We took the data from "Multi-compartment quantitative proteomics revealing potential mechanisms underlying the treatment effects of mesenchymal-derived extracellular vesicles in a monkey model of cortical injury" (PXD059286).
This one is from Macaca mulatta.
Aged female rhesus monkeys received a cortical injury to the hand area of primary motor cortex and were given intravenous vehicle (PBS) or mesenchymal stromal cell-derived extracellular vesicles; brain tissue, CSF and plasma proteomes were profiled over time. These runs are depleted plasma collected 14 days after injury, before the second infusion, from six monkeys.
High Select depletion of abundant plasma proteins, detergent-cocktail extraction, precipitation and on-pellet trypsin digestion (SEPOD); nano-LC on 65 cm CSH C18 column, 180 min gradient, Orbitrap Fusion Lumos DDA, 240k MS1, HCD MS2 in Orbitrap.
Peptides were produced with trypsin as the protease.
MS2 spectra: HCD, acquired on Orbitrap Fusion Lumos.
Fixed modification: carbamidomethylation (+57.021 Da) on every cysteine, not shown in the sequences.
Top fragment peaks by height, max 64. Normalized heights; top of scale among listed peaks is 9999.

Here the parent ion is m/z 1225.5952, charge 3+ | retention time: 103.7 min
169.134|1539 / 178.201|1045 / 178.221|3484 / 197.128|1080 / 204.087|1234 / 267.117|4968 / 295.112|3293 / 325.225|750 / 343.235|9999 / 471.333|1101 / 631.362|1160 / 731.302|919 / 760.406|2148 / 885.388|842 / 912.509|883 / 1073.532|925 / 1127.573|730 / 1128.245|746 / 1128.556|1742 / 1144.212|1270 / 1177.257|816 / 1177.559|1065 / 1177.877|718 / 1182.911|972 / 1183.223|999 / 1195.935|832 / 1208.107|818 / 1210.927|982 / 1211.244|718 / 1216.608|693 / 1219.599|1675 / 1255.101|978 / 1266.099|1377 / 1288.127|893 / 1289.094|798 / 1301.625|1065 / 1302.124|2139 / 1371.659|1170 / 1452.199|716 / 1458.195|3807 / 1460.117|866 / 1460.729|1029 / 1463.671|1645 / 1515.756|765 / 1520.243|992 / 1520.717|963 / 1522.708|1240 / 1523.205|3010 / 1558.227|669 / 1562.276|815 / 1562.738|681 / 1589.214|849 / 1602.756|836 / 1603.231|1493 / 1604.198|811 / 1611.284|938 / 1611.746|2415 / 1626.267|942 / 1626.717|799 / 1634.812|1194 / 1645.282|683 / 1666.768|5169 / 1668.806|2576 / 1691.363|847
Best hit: MYLGYEYITAIRNLREGTCPEAPTDECKPVK
Certainty: 0.60
Other possibilities: another sequence or form 0.40
Neutral mass: 3673.764 Da
Ion assignments: 343.235 is y3; 471.333 is y4; 631.362 is y5; 760.406 is y6; 1073.532 is y9; 295.112 is b2; 1266.099 is b21(2+); 1301.625 is b22(2+); 1458.195 is b25(2+); 1522.708 is b26(2+); 1666.768 is b28(2+); 325.225 is y3-H2O; 1515.756 is y26-NH3(2+); 267.117 is a2; 1219.599 is precursor-H2O(3+); 169.134 is internal PV-CO; 197.128 is internal PV; 731.302 is internal PTDECK; 1302.124 is b22(2+) M+1; 1523.205 is b26(2+) M+1